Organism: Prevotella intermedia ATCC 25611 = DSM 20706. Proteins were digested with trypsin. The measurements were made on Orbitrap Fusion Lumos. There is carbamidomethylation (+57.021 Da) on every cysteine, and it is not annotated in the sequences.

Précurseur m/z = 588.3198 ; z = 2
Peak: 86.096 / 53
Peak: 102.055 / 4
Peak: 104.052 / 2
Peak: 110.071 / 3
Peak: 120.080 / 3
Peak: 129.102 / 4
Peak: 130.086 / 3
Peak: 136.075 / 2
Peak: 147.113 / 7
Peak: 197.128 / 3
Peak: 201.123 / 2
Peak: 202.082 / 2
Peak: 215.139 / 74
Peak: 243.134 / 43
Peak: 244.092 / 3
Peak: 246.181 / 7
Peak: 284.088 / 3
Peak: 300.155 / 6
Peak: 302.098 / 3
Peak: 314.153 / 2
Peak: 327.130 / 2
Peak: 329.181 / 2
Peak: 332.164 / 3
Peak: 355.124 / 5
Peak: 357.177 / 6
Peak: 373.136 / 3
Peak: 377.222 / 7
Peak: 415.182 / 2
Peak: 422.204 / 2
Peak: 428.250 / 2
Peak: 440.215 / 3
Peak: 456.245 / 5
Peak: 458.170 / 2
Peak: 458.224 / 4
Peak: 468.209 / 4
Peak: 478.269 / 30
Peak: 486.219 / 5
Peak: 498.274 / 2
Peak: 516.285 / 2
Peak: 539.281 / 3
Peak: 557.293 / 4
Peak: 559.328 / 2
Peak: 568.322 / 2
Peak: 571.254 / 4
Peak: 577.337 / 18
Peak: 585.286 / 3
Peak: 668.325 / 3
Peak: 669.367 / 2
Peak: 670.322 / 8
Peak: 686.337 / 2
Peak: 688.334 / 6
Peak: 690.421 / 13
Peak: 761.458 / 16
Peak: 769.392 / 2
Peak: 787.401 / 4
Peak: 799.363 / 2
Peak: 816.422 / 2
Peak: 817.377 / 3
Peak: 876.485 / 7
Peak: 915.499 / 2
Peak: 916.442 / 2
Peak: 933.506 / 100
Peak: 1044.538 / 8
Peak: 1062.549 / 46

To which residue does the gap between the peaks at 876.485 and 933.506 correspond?
The match is glycine (G): gap 57.021, residue mass 57.021.

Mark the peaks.
86.096 -> imm L/I, 102.055 -> imm E, 104.052 -> imm M, 129.102 -> y(1)-H2O, 130.086 -> y(1)-NH3, 147.113 -> y(1), 201.123 -> int(VT), 215.139 -> a(2), 243.134 -> b(2), 244.092 -> int(GDA), 246.181 -> y(2), 284.088 -> int(EGD-H2O), 300.155 -> b(3), 302.098 -> int(EGD), 314.153 -> int(VTM-H2O), 332.164 -> int(VTM), 357.177 -> int(GDAL), 373.136 -> int(EGDA), 377.222 -> y(3), 415.182 -> b(4), 458.224 -> a(5), 468.209 -> b(5)-H2O, 478.269 -> y(4), 486.219 -> b(5), 559.328 -> y(5)-H2O, 577.337 -> y(5), 690.421 -> y(6), 761.458 -> y(7), 876.485 -> y(8), 915.499 -> y(9)-H2O, 933.506 -> y(9), 1044.538 -> y(10)-H2O, 1062.549 -> y(10)

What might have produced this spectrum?
IEGDALVTMVK 0.99

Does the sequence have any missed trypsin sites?
No missed sites.

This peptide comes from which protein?
TonB-dependent receptor (CLI71_04205, A0A2A6EGH3), residues 119 to 129 (other genes whose proteins hold it: 6).